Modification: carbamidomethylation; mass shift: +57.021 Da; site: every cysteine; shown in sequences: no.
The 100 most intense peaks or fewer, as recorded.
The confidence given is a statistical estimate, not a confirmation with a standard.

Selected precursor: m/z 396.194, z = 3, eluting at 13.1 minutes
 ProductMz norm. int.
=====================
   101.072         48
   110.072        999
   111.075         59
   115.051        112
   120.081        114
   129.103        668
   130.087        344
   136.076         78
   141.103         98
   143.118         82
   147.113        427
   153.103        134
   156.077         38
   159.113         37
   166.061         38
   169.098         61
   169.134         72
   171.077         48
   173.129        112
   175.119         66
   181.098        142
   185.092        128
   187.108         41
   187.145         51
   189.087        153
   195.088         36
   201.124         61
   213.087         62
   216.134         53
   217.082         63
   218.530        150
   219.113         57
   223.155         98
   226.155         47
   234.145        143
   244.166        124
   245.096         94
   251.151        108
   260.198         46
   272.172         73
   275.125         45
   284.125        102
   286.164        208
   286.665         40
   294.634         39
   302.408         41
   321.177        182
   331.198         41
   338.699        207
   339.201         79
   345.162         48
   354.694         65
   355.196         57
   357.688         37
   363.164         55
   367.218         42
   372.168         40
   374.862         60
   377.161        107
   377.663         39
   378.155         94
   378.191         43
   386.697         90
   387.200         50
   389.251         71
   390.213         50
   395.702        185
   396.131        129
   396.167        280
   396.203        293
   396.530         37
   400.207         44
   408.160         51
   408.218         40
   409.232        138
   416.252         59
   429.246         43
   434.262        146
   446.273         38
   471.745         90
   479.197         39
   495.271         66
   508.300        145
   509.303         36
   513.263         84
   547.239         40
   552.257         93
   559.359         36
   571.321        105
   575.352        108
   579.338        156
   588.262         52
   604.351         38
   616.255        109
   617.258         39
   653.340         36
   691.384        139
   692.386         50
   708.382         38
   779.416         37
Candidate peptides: {"PM[+15.9949]YAHHISSK": 0.98}
Modified residues: oxidation on M2
Intensity explained: 46%
Bonds covered: 8 of 9
Taxon: Homo sapiens
Neutral mass: 1185.560 Da
Order not fixed by the main ion series: P1-M2
Ions assigned: 110.072 -> Imm-H, 111.075 -> Imm-H M+1, 129.103 -> y1-H2O, 130.087 -> y1-NH3, 136.076 -> Imm-Y, 147.113 -> y1, 181.098 -> b2-CH4SO, 216.134 -> y2-H2O, 234.145 -> y2, 245.096 -> b2, 286.164 -> y5(2+), 286.665 -> y5(2+) M+1, 321.177 -> y3, 354.694 -> y6(2+), 355.196 -> y6(2+) M+1, 372.168 -> int. YAH, 374.862 -> parent-CH4SO(3+), 377.161 -> b6(2+), 377.663 -> b6(2+) M+1, 390.213 -> y7(2+), 408.160 -> b3, 416.252 -> y4-H2O, 434.262 -> y4, 471.745 -> y8(2+), 479.197 -> b4, 552.257 -> b5-CH4SO, 571.321 -> y5, 588.262 -> a5, 616.255 -> b5, 617.258 -> b5 M+1, 708.382 -> y6, 779.416 -> y7

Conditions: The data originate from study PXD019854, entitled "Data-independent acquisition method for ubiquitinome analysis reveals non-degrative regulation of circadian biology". The material is from Homo sapiens. The sample: strain: U2OS; material: cells; treatment: MG132 (proteasome inhibitor); dose: 10 µM; time: 4 h; medium: DMEM with 10% fetal bovine serum; extract: diGly (K-ε-GG) antibody enrichment; fraction: pool P1. The proteins underwent trypsin digestion. Instrument = Q Exactive; fragmentation = HCD.